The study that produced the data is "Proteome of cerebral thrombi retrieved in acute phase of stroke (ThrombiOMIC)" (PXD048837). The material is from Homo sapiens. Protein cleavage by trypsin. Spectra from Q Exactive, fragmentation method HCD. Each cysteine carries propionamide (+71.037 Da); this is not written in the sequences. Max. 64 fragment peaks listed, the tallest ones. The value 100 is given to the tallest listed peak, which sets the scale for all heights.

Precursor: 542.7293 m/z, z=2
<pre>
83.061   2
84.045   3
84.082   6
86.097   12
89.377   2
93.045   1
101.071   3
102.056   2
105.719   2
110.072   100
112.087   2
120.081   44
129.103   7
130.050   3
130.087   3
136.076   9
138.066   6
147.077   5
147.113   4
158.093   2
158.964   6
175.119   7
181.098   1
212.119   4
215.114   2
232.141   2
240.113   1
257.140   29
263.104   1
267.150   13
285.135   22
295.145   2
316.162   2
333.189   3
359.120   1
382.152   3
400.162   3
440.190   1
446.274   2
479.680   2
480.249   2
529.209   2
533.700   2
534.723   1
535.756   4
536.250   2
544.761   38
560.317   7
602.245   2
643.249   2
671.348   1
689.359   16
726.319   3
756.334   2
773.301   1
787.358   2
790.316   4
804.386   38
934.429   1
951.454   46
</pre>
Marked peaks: no assignments
Best candidate: unknown
Observed mass: 1083.444 Da